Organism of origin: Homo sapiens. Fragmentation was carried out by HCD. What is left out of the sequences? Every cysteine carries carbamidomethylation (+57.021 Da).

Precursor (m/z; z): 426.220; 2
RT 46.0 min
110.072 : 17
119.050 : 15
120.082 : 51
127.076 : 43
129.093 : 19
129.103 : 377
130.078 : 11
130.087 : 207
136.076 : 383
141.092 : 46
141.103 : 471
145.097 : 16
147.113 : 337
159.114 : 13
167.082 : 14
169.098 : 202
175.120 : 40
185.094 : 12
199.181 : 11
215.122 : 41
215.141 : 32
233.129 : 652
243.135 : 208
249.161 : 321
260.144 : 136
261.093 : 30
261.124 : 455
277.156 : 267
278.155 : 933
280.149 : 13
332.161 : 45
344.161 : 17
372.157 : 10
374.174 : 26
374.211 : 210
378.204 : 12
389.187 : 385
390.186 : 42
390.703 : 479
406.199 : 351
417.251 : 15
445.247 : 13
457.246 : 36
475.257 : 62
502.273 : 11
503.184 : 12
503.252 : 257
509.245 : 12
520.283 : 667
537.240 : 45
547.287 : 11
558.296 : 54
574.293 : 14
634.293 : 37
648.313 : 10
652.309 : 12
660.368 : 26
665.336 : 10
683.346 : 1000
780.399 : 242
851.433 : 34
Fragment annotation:
129.103	y1-H2O
130.087	y1-NH3
136.076	imm(Y)
141.103	a2
147.113	y1
169.098	b2
215.141	internal LE-CO
233.129	internal PY-CO
243.135	internal LE
249.161	internal YL-CO
260.144	y2-H2O
261.093	internal EM
261.124	internal PY
277.156	internal YL
278.155	y2
332.161	b3
374.174	internal LEM
374.211	internal PYL
389.187	y3-H2O
390.703	y6²⁺
406.199	internal YLE
417.251	a4
445.247	b4
502.273	y4-H2O
503.252	y4-NH3
520.283	y4
537.240	internal YLEM
574.293	b5
634.293	internal PYLEM
665.336	y5-H2O
683.346	y5
780.399	y6
851.433	precursor
Match: APYLEMK, 99%
Matched intensity: 93%
From protein: THO complex subunit 1 (THOC1, Q96FV9)
Protein positions: 589-595
Order not shown by the fragments: none